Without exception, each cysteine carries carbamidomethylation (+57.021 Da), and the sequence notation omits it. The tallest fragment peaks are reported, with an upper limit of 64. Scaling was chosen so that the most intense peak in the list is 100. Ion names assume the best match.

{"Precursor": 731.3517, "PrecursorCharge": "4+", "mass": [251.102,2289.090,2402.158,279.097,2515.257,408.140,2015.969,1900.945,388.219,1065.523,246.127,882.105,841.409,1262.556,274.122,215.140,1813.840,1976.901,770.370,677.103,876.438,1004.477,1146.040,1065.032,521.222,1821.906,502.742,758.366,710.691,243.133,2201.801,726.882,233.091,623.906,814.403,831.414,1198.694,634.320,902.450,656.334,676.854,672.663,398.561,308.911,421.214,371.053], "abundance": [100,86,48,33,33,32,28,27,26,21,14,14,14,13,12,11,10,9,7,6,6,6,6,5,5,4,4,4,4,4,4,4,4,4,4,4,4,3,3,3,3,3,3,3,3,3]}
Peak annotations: 251.102 -> a_2+, 2289.090 -> y_19+, 2402.158 -> y_20+, 279.097 -> b_2+, 2515.257 -> y_21+, 408.140 -> b_3+, 2015.969 -> y_17+, 1900.945 -> y_16+, 246.127 -> internal-LC-CO, 882.105 -> y_22+++, 841.409 -> y_7+, 1262.556 -> y_10+, 274.122 -> internal-LC, 215.140 -> internal-EL-CO, 770.370 -> y_6+, 1004.477 -> y_8+, 1065.032 -> y_18++, 521.222 -> b_4+, 502.742 -> y_8++, 243.133 -> internal-EL, 656.334 -> y_5+, 672.663 -> y_17+++, 421.214 -> y_7++
Possible identities:
- DYELLCLDGTRKPVEEYANCHLAR: 99%
Formula: C125H196N36O41S2 | Monoisotopic mass: 2921.3800 Da | Intensity explained: 78% | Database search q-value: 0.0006 | Stretches of unproven order: D1-Y2, G9-V14, C20-R24

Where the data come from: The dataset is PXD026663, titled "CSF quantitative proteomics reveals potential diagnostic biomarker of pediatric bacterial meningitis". The sample was prepared from Homo sapiens. Conditions of this sample: material: cerebrospinal fluid. Protease: trypsin. The peptides were measured on Q Exactive. Fragments with a clear isotope pattern were recalculated as singly charged ions.